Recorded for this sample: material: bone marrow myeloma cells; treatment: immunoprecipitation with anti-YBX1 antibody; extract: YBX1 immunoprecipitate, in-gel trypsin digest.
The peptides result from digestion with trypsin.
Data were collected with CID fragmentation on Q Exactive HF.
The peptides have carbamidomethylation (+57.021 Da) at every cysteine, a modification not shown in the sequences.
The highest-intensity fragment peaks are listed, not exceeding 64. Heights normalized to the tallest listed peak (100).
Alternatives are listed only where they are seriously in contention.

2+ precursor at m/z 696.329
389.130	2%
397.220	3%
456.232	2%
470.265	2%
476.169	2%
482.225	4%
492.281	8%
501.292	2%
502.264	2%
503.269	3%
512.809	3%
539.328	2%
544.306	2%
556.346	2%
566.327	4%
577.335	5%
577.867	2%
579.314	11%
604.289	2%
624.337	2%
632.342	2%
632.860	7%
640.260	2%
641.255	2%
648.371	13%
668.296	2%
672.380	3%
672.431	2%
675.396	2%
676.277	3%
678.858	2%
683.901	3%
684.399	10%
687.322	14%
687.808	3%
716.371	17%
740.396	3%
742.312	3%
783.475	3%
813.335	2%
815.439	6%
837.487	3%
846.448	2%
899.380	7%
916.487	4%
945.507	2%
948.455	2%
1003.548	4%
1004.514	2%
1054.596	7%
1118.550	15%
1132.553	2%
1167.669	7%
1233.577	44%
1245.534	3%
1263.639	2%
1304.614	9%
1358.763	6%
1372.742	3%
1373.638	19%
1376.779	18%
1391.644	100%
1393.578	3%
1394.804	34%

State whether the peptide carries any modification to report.
Yes (deamidation on N3).

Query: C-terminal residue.
Residue: lysine (K).

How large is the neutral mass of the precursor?
By the relation M = (m/z − 1.00728) × 2, M is 1390.643 Da.

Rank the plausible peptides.
* SAN(deam)DSTVHSPFTK: very high

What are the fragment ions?
mz,ion
1391.644,precursor
1233.577,y11
716.371,y6
1118.550,y10
687.322,precursor-H2O++
579.314,y5
1304.614,y12
492.281,y4
815.439,y7
916.487,y8
687.808,precursor-NH3++
1245.534,b12
676.277,b7
389.130,b4
502.264,y9++
813.335,b8

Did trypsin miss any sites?
No site was missed.